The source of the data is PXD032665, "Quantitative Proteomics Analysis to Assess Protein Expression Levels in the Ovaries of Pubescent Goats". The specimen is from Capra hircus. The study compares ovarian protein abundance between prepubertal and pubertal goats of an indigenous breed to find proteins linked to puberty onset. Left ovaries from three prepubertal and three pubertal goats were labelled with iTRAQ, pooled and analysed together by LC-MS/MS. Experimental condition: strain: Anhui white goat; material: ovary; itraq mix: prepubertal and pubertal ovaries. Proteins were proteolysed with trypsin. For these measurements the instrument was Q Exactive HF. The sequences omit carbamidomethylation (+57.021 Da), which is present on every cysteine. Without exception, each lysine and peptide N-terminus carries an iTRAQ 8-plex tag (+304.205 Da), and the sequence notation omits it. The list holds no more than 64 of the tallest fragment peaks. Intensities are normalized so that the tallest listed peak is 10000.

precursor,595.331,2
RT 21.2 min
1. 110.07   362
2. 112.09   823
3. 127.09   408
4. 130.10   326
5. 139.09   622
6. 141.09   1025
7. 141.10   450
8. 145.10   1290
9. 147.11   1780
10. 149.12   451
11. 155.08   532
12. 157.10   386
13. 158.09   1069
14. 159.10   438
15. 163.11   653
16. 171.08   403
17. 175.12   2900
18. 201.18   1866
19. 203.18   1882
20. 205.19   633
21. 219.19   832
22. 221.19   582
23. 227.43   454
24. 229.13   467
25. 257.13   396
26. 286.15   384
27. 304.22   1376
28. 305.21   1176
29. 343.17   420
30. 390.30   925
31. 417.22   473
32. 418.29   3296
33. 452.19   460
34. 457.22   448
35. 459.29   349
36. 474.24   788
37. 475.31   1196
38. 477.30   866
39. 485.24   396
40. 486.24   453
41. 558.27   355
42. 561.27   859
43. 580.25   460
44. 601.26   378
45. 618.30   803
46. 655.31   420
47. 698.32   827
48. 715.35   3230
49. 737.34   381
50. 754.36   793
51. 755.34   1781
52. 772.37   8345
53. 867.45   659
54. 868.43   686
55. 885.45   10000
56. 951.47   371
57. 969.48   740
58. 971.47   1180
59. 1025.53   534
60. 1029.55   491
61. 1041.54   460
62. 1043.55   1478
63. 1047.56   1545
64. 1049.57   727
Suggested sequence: LGPGSGGGGAR
Confidence: very strong
Modifications: only the fixed ones | Formula: C42[13C]7H84N17[15N]O16 | Monoisotopic mass: 1188.6518 Da | Precursor neutral mass: 1188.647 Da | Residues whose order the peaks leave open: G7-A10
Peak labels:
m/z 112.09: immonium R-NH3
m/z 127.09: internal GP-CO
m/z 155.08: internal GP
m/z 158.09: y1-NH3
m/z 175.12: y1
m/z 229.13: y2-NH3
m/z 286.15: y3-NH3
m/z 343.17: y4-NH3
m/z 417.22: y5
m/z 418.29: b1
m/z 457.22: y6-NH3
m/z 474.24: y6
m/z 475.31: b2
m/z 561.27: y7
m/z 601.26: y8-NH3
m/z 618.30: y8
m/z 698.32: y9-NH3
m/z 715.35: y9
m/z 754.36: y10-H2O
m/z 755.34: y10-NH3
m/z 772.37: y10